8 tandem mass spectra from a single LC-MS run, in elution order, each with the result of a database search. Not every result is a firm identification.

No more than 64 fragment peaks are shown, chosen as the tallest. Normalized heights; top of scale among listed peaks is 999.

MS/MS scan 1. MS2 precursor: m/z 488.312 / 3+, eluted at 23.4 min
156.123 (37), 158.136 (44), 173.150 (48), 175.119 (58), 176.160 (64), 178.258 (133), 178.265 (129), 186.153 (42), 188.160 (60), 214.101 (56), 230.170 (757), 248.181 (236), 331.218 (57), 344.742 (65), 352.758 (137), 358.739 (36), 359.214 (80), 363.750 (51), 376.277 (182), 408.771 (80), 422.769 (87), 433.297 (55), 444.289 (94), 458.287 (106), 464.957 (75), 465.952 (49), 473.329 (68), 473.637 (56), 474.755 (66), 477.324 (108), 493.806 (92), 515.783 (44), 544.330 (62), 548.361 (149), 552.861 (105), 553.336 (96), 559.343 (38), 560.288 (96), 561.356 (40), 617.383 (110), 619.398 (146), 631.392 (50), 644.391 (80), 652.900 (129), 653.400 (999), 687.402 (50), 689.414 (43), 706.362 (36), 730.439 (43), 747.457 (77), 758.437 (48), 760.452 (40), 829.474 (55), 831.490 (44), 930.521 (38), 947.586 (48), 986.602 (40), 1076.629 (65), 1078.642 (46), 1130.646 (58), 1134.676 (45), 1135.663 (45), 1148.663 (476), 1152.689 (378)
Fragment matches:
376.277 y1 +K[TMT6plex]
477.324 y2 +T
548.361 y3 +A
619.398 y4 +A
747.457 y5 +Q
552.861 y6++ +K[TMT6plex]
359.214 b1 +[TMT6plex]-E
358.739 b2++ +K[TMT6plex]
422.769 b3++ +Q
458.287 b4++ +A
986.602 b5 +A
493.806 b5++
544.330 b6++ +T
331.218 a1
230.170 intact tag
Assignment: [TMT6plex]-EK[TMT6plex]QAATK[TMT6plex], 0.99
Elemental formula: C56[13C]12H118N13[15N]3O18

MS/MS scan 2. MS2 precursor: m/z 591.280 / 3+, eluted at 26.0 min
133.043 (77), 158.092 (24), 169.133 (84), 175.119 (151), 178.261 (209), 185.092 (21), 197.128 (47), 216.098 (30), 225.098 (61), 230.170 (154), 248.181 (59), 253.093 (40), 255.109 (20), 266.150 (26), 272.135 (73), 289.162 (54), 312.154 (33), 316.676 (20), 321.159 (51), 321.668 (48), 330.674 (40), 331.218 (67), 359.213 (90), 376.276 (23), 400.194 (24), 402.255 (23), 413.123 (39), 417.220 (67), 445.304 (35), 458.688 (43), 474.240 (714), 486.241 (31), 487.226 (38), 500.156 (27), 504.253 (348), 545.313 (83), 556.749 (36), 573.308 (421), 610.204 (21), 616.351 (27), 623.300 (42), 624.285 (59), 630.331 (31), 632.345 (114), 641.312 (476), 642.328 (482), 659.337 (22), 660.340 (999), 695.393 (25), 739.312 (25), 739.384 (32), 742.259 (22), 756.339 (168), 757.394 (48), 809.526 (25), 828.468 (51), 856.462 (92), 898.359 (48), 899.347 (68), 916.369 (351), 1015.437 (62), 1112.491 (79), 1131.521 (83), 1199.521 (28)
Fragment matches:
175.119 y1 +R
289.162 y2 +N
417.220 y3 +Q
504.253 y4 +S
641.312 y5 +H
321.159 y5++
756.339 y6 +D
916.369 y7 +C[Carbamidomethyl]
458.688 y7++
1015.437 y8 +V
1112.491 y9 +P
556.749 y9++
1199.521 y10 +S
359.213 b1 +[TMT6plex]-E
474.240 b2 +D
573.308 b3 +V
660.340 b4 +S
757.394 b5 +P
856.462 b6 +V
1131.521 b8 +C[Carbamidomethyl]D
158.092 y1-NH3
272.135 y2-NH3
400.194 y3-NH3
486.241 y4-H2O
487.226 y4-NH3
623.300 y5-H2O
624.285 y5-NH3
312.154 y5-H2O++
739.312 y6-NH3
898.359 y7-H2O
899.347 y7-NH3
642.328 b4-H2O
739.384 b5-H2O
331.218 a1
545.313 a3
632.345 a4
828.468 a6
169.133 int PV-CO
185.092 int SP
197.128 int PV
216.098 int SQ
225.098 int HS
253.093 int DH
413.123 int C[Carbamidomethyl]DH
500.156 int C[Carbamidomethyl]DHS
133.043 imm. C(cam)
230.170 intact tag
Assignment: [TMT6plex]-EDVSPVC[Carbamidomethyl]DHSQNR, 0.99
Elemental formula: C68[13C]4H115N22[15N]O27S

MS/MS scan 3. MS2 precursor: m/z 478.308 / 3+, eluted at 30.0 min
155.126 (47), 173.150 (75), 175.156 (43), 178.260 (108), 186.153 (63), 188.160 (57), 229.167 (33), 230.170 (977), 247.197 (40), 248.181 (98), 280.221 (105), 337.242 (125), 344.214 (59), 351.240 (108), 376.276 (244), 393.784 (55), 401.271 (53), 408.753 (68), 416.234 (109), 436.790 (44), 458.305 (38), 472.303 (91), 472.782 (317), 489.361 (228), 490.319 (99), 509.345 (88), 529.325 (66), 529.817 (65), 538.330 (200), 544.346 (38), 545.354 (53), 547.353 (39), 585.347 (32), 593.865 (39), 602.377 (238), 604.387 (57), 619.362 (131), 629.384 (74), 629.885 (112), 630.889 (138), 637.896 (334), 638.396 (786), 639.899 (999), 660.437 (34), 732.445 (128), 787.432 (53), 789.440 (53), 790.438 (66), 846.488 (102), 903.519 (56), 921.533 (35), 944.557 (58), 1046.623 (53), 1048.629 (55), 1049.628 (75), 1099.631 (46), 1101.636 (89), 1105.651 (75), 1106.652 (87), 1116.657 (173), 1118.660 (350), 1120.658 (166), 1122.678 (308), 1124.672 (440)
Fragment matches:
376.276 y1 +K[TMT6plex]
489.361 y2 +I
604.387 y3 +D
732.445 y5 +AG
545.354 y6++ +K[TMT6plex]
344.214 b1 +[TMT6plex]-N
351.240 b2++ +K[TMT6plex]
944.557 b5 +AGD
472.782 b5++
529.325 b6++ +I
472.303 parent-H2O+++
230.170 intact tag
Assignment: [TMT6plex]-NK[TMT6plex]AGDIK[TMT6plex], 0.95
Elemental formula: C55[13C]12H116N13[15N]3O17

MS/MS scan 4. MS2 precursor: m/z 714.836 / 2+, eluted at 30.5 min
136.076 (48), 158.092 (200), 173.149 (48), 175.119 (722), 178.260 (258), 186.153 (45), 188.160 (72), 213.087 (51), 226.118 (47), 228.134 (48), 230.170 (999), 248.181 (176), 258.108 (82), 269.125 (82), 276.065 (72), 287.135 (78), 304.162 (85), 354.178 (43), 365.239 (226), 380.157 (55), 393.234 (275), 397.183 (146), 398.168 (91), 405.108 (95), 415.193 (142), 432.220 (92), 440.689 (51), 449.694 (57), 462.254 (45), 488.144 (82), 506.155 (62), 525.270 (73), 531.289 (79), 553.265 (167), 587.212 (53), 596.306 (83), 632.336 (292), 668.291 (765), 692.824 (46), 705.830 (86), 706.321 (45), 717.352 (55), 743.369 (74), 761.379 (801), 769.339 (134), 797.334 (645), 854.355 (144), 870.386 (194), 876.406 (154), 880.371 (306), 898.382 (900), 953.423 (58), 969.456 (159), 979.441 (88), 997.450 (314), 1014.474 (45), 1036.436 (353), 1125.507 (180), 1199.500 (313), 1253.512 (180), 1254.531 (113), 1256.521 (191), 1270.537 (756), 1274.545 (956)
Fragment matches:
175.119 y1 +R
304.162 y2 +E
432.220 y3 +Q
531.289 y4 +V
632.336 y5 +T
761.379 y6 +E
876.406 y7 +D
1036.436 y8 +C[Carbamidomethyl]
393.234 b1 +[TMT6plex]-Y
553.265 b2 +C[Carbamidomethyl]
668.291 b3 +D
797.334 b4 +E
898.382 b5 +T
997.450 b6 +V
1125.507 b7 +Q
158.092 y1-NH3
287.135 y2-NH3
415.193 y3-NH3
743.369 y6-H2O
880.371 b5-H2O
979.441 b6-H2O
365.239 a1
525.270 a2
769.339 a4
870.386 a5
969.456 a6
705.830 parent-H2O++
706.321 parent-NH3++
228.134 int VQ
258.108 int QE
276.065 int C[Carbamidomethyl]D
405.108 int C[Carbamidomethyl]DE
506.155 int C[Carbamidomethyl]DET
136.076 imm. Y
230.170 intact tag
Assignment: [TMT6plex]-YC[Carbamidomethyl]DETVQER, 0.99
Elemental formula: C56[13C]4H94N15[15N]O22S

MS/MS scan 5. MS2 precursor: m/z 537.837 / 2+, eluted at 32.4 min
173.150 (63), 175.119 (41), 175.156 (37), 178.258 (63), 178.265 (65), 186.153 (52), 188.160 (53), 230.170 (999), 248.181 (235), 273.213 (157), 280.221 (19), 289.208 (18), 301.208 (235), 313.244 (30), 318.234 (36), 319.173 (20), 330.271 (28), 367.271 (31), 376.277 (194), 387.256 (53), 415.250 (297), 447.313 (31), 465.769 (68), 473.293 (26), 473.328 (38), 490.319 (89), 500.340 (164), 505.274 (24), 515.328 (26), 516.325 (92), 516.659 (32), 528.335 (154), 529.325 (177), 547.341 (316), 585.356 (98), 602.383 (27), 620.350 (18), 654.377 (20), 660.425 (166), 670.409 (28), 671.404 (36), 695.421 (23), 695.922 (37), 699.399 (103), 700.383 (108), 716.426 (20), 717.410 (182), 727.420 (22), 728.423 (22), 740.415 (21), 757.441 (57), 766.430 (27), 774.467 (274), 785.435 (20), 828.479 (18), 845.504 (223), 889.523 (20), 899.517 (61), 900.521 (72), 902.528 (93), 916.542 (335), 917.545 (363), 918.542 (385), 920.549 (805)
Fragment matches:
376.277 y1 +K[TMT6plex]
490.319 y3 +GG
547.341 y4 +G
660.425 y5 +L
774.467 y7 +GG
301.208 b1 +[TMT6plex]-A
415.250 b3 +GG
528.335 b4 +L
585.356 b5 +G
699.399 b7 +GG
473.293 y3-NH3
757.441 y7-NH3
273.213 a1
387.256 a3
500.340 a4
671.404 a7
529.325 parent-NH3++
230.170 intact tag
Assignment: [TMT6plex]-AGGLGGGK[TMT6plex], 0.99
Elemental formula: C41[13C]8H85N11[15N]2O13

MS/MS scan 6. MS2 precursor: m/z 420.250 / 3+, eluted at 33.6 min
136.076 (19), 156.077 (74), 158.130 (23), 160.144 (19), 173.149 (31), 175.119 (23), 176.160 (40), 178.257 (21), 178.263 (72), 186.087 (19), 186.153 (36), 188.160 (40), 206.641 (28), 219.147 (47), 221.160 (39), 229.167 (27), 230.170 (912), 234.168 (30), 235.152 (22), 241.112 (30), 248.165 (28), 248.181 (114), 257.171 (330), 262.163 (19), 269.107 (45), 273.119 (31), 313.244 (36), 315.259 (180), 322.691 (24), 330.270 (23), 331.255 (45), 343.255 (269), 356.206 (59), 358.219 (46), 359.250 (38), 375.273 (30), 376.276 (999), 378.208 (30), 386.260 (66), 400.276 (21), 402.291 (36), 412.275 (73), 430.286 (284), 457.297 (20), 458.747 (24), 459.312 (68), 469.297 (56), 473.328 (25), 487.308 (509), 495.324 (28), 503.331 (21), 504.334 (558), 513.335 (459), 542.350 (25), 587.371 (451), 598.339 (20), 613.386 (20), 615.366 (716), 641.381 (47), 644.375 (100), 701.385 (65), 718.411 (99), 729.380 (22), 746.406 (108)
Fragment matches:
376.276 y1 +K[TMT6plex]
513.335 y2 +H
257.171 y2++
644.375 y3 +M
322.691 y3++
458.747 y6++ +SGQ
343.255 b1 +[TMT6plex]-I
430.286 b2 +S
487.308 b3 +G
615.366 b4 +Q
746.406 b5 +M
359.250 y1-NH3
495.324 y2-H2O
378.208 y4-NH3++
412.275 b2-H2O
469.297 b3-H2O
598.339 b4-NH3
729.380 b5-NH3
315.259 a1
402.291 a2
459.312 a3
587.371 a4
718.411 a5
186.087 int GQ
241.112 int MH-CO
269.107 int MH
273.119 int SGQ
230.170 intact tag
Assignment: [TMT6plex]-ISGQMHK[TMT6plex], 0.99
Elemental formula: C49[13C]8H97N13[15N]2O14S

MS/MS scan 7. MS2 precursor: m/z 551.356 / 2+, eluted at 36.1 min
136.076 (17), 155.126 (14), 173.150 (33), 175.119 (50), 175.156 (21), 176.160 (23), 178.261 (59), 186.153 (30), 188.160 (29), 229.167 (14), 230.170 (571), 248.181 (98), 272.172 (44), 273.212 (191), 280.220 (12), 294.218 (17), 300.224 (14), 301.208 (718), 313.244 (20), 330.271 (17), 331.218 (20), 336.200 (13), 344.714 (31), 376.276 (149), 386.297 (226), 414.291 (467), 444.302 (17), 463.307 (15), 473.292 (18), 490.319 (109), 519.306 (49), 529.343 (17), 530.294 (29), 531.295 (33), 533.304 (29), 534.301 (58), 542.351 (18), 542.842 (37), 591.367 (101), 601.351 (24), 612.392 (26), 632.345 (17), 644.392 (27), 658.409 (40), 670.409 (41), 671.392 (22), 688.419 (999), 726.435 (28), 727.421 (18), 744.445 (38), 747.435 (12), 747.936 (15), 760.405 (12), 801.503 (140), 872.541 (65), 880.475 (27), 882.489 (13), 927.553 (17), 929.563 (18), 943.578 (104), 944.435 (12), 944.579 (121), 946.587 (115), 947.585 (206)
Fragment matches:
376.276 y1 +K[TMT6plex]
463.307 y2 +S
591.367 y4 +AG
688.419 y5 +P
344.714 y5++
801.503 y6 +L
301.208 b1 +[TMT6plex]-A
414.291 b2 +L
726.435 b6
670.409 y5-H2O
671.392 y5-NH3
336.200 y5-NH3++
273.212 a1
386.297 a2
542.351 parent-H2O++
542.842 parent-NH3++
230.170 intact tag
Assignment: [TMT6plex]-ALPAGSK[TMT6plex], 0.75

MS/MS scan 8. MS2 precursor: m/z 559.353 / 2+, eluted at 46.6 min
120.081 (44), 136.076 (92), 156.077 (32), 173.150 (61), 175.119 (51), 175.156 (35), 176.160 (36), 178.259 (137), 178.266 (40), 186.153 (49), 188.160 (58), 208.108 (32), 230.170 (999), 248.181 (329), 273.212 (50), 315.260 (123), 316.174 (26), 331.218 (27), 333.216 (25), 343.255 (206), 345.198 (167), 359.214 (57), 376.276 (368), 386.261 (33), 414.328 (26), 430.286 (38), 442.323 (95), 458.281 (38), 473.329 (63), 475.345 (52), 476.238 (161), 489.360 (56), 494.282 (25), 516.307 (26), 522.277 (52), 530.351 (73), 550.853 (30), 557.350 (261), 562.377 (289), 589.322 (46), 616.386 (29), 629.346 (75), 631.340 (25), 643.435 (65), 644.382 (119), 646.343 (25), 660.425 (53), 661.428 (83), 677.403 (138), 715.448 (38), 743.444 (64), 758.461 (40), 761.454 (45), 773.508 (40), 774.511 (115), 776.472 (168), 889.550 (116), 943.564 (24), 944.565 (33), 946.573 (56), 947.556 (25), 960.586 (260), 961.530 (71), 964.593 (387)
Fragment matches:
376.276 y1 +K[TMT6plex]
660.425 y5
773.508 y6 +L
345.198 b1 +[TMT6plex]-D
458.281 b2 +L
430.286 a2
230.170 intact tag
Assignment: [TMT6plex]-DLGLGGK[TMT6plex], 0.85
Elemental formula: C44[13C]8H90N10[15N]2O14

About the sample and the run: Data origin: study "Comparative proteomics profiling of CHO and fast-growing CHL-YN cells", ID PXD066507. The sample comes from Cricetulus griseus. Recorded for this sample: tmt channels: CHO-K1-IgG cells, CHL-YN-IgG cells, lung tissue (triplicates); fraction: 12. Cleavage enzyme: trypsin. Instrument and fragmentation method: Orbitrap Fusion Lumos, HCD.